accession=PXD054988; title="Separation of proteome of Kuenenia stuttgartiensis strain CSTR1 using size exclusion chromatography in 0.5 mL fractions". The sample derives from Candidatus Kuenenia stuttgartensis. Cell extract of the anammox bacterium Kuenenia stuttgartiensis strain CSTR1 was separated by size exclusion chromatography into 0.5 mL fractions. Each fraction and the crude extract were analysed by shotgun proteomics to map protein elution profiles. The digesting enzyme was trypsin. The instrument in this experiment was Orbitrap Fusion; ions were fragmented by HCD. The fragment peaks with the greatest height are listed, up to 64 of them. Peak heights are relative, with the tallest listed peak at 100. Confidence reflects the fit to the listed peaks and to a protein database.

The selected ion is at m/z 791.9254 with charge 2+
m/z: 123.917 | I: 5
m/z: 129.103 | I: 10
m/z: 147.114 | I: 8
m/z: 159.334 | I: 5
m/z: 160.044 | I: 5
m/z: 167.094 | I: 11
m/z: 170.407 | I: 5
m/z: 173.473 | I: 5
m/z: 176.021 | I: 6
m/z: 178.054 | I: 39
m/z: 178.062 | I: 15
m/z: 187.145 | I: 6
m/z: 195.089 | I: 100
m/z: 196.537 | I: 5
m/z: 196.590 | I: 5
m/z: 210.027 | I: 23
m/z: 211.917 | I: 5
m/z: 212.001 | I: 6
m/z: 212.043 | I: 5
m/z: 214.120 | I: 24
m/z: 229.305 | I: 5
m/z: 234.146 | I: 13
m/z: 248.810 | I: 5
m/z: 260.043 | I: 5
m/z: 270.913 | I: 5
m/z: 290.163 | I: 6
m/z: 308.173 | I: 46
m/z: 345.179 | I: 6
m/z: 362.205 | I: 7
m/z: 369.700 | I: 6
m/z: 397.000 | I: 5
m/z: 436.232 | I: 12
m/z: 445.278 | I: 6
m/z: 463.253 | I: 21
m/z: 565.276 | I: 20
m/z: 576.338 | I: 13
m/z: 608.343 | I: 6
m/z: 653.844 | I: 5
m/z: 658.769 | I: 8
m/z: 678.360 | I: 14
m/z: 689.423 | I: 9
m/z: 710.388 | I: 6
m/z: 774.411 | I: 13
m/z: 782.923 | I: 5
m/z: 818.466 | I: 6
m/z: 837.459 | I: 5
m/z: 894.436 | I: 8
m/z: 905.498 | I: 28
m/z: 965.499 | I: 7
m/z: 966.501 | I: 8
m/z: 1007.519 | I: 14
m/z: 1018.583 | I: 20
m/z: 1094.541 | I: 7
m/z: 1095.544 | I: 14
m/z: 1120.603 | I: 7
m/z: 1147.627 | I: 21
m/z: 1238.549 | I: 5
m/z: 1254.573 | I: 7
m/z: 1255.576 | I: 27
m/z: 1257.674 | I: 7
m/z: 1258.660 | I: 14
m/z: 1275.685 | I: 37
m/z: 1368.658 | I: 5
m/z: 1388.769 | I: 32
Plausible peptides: {"GHIQEISELLTQSK": "99%"}
Modifications: none
Calculated monoisotopic mass: 1581.8362 Da
Precursor mass error: +0.0 ppm
Bonds covered: 12 of 13
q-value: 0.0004
Neutral mass: 1581.836 Da
Order taken from the database: G1-H2
Marked peaks:
| m/z | ion |
|---|---|
| 147.114 | y1 |
| 234.146 | y2 |
| 362.205 | y3 |
| 463.253 | y4 |
| 576.338 | y5 |
| 689.423 | y6 |
| 818.466 | y7 |
| 905.498 | y8 |
| 1018.583 | y9 |
| 1147.627 | y10 |
| 1275.685 | y11 |
| 1388.769 | y12 |
| 195.089 | b2 |
| 308.173 | b3 |
| 436.232 | b4 |
| 565.276 | b5 |
| 678.360 | b6 |
| 894.436 | b8 |
| 1007.519 | b9 |
| 1120.603 | b10 |
| 129.103 | y1-18 |
| 345.179 | y3-17 |
| 1257.674 | y11-18 |
| 1258.660 | y11-17 |
| 290.163 | b3-18 |
| 167.094 | a2 |
| 782.923 | precursor-18^2 |
Likely also present: GGVIC[Carbamidomethyl]EEDLYNAIK, charge 2, m/z 790.88; its peaks: b3 214.120, y4 445.278, y5 608.343, y8 965.499, y9 1094.541, y10 1254.573